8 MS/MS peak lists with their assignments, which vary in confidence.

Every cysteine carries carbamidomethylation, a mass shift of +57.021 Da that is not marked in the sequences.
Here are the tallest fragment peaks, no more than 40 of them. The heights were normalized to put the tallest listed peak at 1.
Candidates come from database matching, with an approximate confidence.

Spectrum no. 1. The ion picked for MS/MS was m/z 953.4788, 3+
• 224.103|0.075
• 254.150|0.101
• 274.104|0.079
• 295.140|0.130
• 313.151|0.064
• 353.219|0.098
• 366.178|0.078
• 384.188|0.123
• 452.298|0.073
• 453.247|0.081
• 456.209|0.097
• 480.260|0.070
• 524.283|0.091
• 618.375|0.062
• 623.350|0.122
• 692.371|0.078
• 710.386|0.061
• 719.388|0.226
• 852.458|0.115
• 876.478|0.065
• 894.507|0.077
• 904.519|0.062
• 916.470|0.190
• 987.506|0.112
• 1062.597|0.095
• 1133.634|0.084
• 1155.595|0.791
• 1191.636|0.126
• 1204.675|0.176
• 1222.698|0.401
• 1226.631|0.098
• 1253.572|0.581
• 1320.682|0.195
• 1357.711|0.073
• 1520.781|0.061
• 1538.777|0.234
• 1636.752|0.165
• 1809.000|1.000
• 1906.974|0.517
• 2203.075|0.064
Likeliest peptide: LASVPAGGAVAVSAAPGSAAPAAGS[Phospho]APAAAEEK[Label:2H(4)]
Match confidence: 0.90
Mods: phosphorylation on S25 and a SILAC label on K33 | Molecular formula: C119H193[2H]4N34O45P | Share of listed intensity explained: 48% | Taxon: Homo sapiens
Peak assignments: 254.150 b3-H2O, 313.151 int. APGS, 353.219 b4-H2O, 384.188 int. PGSAA, 453.247 int. PAGGAV, 480.260 y4, 719.388 y7, 894.507 b11, 916.470 y10-H3PO4, 987.506 y11-H3PO4, 1062.597 b13-H2O, 1133.634 b14-H2O, 1155.595 y13-H3PO4, 1204.675 b15-H2O, 1226.631 y14-H3PO4, 1253.572 y13, 1538.777 y18-H3PO4, 1636.752 y18

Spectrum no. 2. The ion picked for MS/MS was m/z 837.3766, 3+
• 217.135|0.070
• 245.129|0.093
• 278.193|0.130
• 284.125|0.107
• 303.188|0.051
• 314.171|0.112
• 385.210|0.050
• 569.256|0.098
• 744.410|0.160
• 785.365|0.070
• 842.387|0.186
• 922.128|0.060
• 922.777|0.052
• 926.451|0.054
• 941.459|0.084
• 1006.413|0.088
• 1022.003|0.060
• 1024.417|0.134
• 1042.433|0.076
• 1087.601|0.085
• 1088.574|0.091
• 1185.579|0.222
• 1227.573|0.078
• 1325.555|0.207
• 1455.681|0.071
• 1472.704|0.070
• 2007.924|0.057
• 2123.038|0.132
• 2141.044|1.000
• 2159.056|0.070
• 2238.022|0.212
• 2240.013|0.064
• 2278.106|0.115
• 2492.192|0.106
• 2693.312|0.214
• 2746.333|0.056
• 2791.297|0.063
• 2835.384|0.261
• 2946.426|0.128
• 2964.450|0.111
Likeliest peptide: R[Label:13C(6)]AS[Phospho]PAPSDSSPGEPFVGGPVSS[Phospho]PR[Label:13C(6)]
Match confidence: 0.75
Other possibilities: R[Label:13C(6)]AS[Phospho]PAPSDSSPGEPFVGGPVS[Phospho]SPR[Label:13C(6)], 0.10
The fragments leave the site open.
Taxon: Homo sapiens
Peak assignments (top candidate): 278.193 y2, 284.125 int. PGE, 303.188 b3-H3PO4, 569.256 b5, 744.410 y8-H3PO4, 785.365 y7, 842.387 y8, 941.459 y9, 1024.417 b10-H2O, 1042.433 b10, 1087.601 y11-H3PO4, 1185.579 y11, 1227.573 b13-H3PO4, 1325.555 b13

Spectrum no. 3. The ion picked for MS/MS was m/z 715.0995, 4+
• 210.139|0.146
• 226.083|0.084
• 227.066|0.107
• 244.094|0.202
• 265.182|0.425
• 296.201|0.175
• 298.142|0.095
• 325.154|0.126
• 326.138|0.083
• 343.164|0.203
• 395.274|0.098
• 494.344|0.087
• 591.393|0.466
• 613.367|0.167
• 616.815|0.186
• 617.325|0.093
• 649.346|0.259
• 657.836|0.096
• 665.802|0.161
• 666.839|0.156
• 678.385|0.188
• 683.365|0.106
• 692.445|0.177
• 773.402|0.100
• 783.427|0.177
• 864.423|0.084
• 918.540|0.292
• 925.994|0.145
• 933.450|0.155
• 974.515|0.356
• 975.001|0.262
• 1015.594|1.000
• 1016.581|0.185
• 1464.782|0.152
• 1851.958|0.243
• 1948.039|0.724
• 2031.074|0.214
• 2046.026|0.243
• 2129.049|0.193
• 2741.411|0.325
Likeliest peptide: QDVVGK[Label:2H(4)]T[Phospho]PPSTTVGSHS[Phospho]PPETPVLTR[Label:13C(6)]
Match confidence: 0.80
Other possibilities: QDVVGK[Label:2H(4)]T[Phospho]PPSTTVGS[Phospho]HSPPETPVLTR[Label:13C(6)], 0.20
The fragments leave the site open.
Taxon: Homo sapiens
Peak assignments (top candidate): 226.083 b2-H2O, 227.066 b2-NH3, 244.094 b2, 296.201 y5++, 325.154 b3-H2O, 326.138 b3-NH3, 343.164 b3, 395.274 y3, 494.344 y4, 591.393 y5, 613.367 b6-H2O, 683.365 y13-H3PO4++, 692.445 y6, 783.427 y15-H3PO4++, 918.540 y8, 925.994 y18-H3PO4++, 974.515 y19-H3PO4++, 1015.594 y9, 1464.782 y14-H3PO4, 1948.039 y19-H3PO4, 2046.026 y19, 2129.049 y20-H3PO4

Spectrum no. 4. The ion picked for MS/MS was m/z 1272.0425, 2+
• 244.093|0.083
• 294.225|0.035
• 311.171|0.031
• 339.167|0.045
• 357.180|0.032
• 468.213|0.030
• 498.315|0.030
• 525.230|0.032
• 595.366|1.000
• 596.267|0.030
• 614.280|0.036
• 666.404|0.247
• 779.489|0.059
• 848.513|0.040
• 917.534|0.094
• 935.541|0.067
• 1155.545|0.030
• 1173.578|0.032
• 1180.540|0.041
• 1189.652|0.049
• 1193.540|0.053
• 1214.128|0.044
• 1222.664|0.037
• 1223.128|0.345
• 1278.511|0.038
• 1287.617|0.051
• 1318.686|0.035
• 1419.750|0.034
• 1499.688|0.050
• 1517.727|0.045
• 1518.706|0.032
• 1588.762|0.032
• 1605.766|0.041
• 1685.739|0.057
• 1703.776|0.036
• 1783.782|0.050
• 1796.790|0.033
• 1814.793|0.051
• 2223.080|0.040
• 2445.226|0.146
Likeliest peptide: ENIEGAQDATENS[Phospho]ASS[Phospho]LAPGFIR[Label:13C(6)]
Match confidence: 0.75
Other possibilities: ENIEGAQDATENS[Phospho]AS[Phospho]SLAPGFIR[Label:13C(6)], 0.20
The fragments leave the site open.
Taxon: Homo sapiens
Peak assignments (top candidate): 244.093 b2, 294.225 y2, 339.167 b3-H2O, 357.180 b3, 468.213 b4-H2O, 498.315 y4, 525.230 b5-H2O, 595.366 y5, 596.267 b6-H2O, 614.280 b6, 666.404 y6, 779.489 y7, 848.513 y8-H3PO4, 935.541 y9-H3PO4, 1173.578 y11-H3PO4, 1287.617 y12-H3PO4, 1517.727 y14-H3PO4, 1588.762 y15-H3PO4, 1703.776 y16-H3PO4

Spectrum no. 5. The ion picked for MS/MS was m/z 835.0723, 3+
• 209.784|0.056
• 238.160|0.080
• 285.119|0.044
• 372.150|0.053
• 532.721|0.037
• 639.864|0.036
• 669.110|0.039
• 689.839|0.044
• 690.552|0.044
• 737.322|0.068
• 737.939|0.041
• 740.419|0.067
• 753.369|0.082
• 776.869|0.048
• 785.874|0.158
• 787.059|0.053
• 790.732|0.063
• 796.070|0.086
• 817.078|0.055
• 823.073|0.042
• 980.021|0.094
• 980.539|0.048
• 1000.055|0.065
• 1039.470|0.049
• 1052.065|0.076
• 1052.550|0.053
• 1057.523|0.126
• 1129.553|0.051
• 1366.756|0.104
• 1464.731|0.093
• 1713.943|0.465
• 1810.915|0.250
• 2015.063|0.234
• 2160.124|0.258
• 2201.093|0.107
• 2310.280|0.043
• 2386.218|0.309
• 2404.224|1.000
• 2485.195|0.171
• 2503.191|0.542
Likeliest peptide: SGTGSGGSTPHISGPGPGR[Label:13C(6)]PSS[Phospho]K[Label:2H(4)]EGR[Label:13C(6)]
Match confidence: 0.35
Other possibilities: SGTGSGGSTPHISGPGPGR[Label:13C(6)]PS[Phospho]SK[Label:2H(4)]EGR[Label:13C(6)], 0.30; SGTGSGGSTPHIS[Phospho]GPGPGR[Label:13C(6)]PSSK[Label:2H(4)]EGR[Label:13C(6)], 0.20
The fragments leave the site open.
Taxon: Homo sapiens
Peak assignments (top candidate): 238.160 y2, 285.119 b4-H2O, 372.150 b5-H2O, 740.419 y15-H3PO4++, 753.369 y23+++, 980.021 y20-H3PO4++, 1039.470 b12, 1052.065 y22-H3PO4++, 1057.523 y21++, 1129.553 y23++, 1366.756 y14-H3PO4, 1464.731 y14, 1713.943 y17-H3PO4, 2160.124 y23-H3PO4, 2201.093 y22, 2503.191 precursor

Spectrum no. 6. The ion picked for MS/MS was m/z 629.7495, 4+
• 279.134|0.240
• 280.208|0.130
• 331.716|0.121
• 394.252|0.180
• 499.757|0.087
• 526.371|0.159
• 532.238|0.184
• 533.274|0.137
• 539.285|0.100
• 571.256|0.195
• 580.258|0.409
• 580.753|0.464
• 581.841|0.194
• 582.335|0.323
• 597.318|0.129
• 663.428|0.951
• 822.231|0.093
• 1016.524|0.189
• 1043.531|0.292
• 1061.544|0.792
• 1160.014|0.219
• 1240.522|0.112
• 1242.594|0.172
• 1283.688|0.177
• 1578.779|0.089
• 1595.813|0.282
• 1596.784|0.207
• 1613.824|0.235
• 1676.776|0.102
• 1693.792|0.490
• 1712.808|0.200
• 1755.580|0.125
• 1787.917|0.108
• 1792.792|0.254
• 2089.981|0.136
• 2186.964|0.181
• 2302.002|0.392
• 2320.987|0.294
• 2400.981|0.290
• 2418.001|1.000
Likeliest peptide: DDSHS[Phospho]AEDS[Phospho]EDEK[Label:2H(4)]EDHK[Label:2H(4)]NVR[Label:13C(6)]
Match confidence: 0.45
Other possibilities: DDS[Phospho]HSAEDS[Phospho]EDEK[Label:2H(4)]EDHK[Label:2H(4)]NVR[Label:13C(6)], 0.40; none of these, 0.15
The fragments leave the site open.
Taxon: Homo sapiens
Peak assignments (top candidate): 280.208 y2, 394.252 y3, 526.371 y4, 663.428 y5, 822.231 b7, 1283.688 y10, 1596.784 y13-H3PO4, 1755.580 b15-H3PO4

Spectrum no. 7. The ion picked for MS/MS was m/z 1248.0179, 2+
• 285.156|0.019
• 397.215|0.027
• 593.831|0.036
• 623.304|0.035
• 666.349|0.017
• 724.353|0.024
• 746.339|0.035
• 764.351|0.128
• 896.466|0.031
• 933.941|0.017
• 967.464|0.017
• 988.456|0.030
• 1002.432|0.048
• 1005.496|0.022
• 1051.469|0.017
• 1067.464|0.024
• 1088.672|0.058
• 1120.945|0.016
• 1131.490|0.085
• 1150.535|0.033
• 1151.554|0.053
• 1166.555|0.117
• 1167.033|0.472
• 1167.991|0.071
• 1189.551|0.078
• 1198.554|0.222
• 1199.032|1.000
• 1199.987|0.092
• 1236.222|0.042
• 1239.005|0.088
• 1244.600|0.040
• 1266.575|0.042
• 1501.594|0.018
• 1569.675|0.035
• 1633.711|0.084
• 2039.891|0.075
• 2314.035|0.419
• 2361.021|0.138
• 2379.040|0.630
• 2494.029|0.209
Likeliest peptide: ELDR[Label:13C(6)]EDK[Label:2H(4)]AS[Phospho]DDEMM[Oxidation]TPESER[Label:13C(6)]
Match confidence: 0.50
Other possibilities: ELDR[Label:13C(6)]EDK[Label:2H(4)]AS[Phospho]DDEM[Oxidation]MTPESER[Label:13C(6)], 0.35
The fragments leave the site open.
Taxon: Homo sapiens
Peak assignments (top candidate): 397.215 y3, 623.304 y5, 724.353 y6, 746.339 b6-H2O, 764.351 b6, 896.466 b7, 1002.432 y8, 1131.490 y9, 1151.554 b10-H3PO4, 1199.032 precursor-H3PO4++, 1239.005 precursor-H2O++, 1266.575 b11-H3PO4, 1501.594 y13-H3PO4, 1633.711 y14-H3PO4, 2039.891 y17-H3PO4

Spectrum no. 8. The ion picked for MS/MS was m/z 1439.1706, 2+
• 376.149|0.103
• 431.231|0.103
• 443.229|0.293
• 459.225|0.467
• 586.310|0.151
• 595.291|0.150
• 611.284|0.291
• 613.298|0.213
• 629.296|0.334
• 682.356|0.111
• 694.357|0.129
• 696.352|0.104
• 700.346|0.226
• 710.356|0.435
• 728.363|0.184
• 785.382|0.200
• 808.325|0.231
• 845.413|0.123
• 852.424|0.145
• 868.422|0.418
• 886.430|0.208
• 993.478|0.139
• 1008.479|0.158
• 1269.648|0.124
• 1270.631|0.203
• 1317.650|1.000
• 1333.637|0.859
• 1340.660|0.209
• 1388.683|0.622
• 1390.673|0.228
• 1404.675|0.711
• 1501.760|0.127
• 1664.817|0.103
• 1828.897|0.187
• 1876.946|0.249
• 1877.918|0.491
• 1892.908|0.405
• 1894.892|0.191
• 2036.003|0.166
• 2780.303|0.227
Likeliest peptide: QLAYSTVGT[Phospho]PDYIAPEVFMQTGYNK[Label:2H(4)]
Match confidence: 0.55
Other possibilities: QLAYST[Phospho]VGTPDYIAPEVFMQTGYNK[Label:2H(4)], 0.10; QLAY[Phospho]STVGTPDYIAPEVFMQTGYNK[Label:2H(4)], 0.10; QLAYS[Phospho]TVGTPDYIAPEVFMQTGYNK[Label:2H(4)], 0.10
The fragments leave the site open.
Taxon: Homo sapiens
Peak assignments (top candidate): 376.149 int. PDY, 459.225 b4-NH3, 586.310 y5, 696.352 y6-H2O, 845.413 y7, 1317.650 y11, 1388.683 y12, 1501.760 y13, 1664.817 y14, 1876.946 y16

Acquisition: The sample originates from Homo sapiens. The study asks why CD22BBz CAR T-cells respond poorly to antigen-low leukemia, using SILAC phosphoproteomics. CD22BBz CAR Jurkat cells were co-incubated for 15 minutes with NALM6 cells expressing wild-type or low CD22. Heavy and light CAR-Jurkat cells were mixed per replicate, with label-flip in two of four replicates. Protein cleavage by trypsin. Data were collected on Q Exactive HF-X. Peaks come from MaxQuant's processed lists, in which most multiply charged fragments are given as 1+.